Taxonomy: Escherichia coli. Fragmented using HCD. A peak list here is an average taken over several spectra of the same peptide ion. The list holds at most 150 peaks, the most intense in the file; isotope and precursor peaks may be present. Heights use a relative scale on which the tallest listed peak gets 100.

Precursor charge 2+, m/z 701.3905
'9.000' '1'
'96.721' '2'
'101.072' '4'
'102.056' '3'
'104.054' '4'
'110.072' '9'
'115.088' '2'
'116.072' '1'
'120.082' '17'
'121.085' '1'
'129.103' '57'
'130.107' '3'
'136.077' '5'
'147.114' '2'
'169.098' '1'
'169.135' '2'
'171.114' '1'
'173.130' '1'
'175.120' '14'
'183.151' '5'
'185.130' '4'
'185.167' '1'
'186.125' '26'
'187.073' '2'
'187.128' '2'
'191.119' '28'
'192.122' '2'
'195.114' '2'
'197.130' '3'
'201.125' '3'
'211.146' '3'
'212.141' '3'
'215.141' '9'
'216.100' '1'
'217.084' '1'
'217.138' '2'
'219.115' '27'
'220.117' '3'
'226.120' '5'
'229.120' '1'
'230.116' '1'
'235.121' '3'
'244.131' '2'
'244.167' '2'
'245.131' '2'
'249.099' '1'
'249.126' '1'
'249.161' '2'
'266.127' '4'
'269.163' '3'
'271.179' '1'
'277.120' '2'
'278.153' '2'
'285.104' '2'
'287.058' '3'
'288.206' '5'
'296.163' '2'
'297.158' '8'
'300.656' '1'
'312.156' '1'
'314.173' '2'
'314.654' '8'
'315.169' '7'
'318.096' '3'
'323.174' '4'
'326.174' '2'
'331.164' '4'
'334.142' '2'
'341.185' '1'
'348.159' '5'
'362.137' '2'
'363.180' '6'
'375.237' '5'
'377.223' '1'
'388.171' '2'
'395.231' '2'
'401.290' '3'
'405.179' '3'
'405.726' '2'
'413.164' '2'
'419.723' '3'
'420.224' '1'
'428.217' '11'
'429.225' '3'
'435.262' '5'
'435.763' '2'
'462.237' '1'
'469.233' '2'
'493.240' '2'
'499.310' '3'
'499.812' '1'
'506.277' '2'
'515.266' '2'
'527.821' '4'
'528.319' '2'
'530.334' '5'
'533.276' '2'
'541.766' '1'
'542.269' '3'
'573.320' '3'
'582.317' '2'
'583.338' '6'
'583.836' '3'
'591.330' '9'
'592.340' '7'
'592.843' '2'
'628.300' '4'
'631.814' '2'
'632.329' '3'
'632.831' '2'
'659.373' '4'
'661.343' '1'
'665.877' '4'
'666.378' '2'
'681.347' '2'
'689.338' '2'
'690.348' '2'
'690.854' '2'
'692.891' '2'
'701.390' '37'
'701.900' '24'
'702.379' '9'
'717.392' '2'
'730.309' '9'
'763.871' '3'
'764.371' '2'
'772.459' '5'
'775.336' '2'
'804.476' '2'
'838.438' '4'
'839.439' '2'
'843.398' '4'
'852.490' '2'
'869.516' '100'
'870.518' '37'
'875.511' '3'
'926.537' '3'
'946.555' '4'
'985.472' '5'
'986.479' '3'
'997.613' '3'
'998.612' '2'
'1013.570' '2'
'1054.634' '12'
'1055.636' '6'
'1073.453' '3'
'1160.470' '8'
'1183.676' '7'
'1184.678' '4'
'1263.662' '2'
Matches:
1. AFEGKPLEEIIR, 99%
Calculated mass: 1400.7664 Da
Intensity explained: 58%
Ion assignments:
102.056,imm. E
120.082,imm. F
121.085,imm. F 13C
175.120,y(1)
183.151,int. PL-CO
186.125,int. GK
187.073,int. EG
187.128,int. GK 13C
191.119,a(2)
192.122,a(2) 13C
211.146,int. PL
219.115,b(2)
220.117,b(2) 13C
249.126,int. FE-CO
271.179,y(2)-NH3
277.120,int. FE
288.206,y(2)
297.158,int. EGK-H2O
315.169,int. EGK
334.142,int. FEG
348.159,b(3)
401.290,y(3)
405.179,b(4)
428.217,b(8)-NH3^2
435.262,y(7)^2
435.763,y(7)^2 13C
462.237,int. FEGK
469.233,int. PLEE
499.310,y(8)^2
499.812,y(8)^2 13C
515.266,b(5)-H2O
527.821,y(9)^2
528.319,y(9)^2 13C
530.334,y(4)
533.276,b(5)
582.317,int. PLEEI
583.338,y(10)-H2O^2
583.836,y(10)-H2O^2 13C
659.373,y(5)
665.877,y(11)^2
666.378,y(11)^2 13C
701.390,parent^2
701.900,parent^2 13C
772.459,y(6)
852.490,y(7)-NH3
869.516,y(7)
870.518,y(7) 13C
997.613,y(8)
998.612,y(8) 13C
1054.634,y(9)
1055.636,y(9) 13C
1183.676,y(10)
1184.678,y(10) 13C